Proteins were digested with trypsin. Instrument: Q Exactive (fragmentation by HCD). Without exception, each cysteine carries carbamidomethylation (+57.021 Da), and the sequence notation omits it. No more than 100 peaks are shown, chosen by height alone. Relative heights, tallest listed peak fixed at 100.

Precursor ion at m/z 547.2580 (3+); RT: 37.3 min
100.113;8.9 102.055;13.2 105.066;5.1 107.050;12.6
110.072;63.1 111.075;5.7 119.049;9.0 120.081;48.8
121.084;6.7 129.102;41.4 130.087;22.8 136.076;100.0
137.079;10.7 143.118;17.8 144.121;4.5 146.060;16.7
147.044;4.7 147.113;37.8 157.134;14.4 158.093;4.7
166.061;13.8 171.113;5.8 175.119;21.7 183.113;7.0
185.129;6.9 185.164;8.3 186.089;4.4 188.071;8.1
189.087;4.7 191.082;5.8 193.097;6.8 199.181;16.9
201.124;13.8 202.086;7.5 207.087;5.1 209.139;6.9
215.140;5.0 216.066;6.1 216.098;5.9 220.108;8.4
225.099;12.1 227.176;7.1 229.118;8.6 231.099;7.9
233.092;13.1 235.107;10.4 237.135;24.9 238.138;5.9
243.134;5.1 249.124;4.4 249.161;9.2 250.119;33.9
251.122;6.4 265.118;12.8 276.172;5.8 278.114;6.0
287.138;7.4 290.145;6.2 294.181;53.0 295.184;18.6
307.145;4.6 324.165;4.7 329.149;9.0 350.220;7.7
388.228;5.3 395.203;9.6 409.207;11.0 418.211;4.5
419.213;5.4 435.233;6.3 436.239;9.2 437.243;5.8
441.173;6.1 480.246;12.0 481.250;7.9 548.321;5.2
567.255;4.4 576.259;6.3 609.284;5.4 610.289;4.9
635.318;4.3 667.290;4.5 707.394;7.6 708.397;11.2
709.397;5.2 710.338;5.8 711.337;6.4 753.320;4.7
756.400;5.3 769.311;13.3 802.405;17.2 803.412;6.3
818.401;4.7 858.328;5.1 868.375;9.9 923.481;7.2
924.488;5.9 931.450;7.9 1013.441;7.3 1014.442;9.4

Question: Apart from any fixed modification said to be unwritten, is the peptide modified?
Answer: No, none to report.

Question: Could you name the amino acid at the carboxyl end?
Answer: Lysine, K.

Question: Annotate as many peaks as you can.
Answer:
ion	m/z
y1	147.113
y2	294.181
y3	409.207
y4	480.246
y5	609.284
y6	710.338
y9	1013.441
b2	278.114
y1-H2O	129.102
y1-NH3	130.087
y2-H2O	276.172
a2	250.119
int VHS	324.165
int IVH	350.220
int HSTD	441.173
imm. E	102.055
imm. H	110.072
imm. F	120.081
imm. Y	136.076
imm. H iso1	111.075
imm. F iso1	121.084
imm. Y iso1	137.079
a2 iso1	251.122
y2 iso1	295.184
y4 iso1	481.250

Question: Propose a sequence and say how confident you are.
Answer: NYIVHSTDTEADFK
Reliability: 0.99

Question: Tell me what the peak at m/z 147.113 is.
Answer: Identity of m/z 147.113: y1 - the last residue (K), charge 1+.

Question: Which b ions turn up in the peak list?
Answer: b2.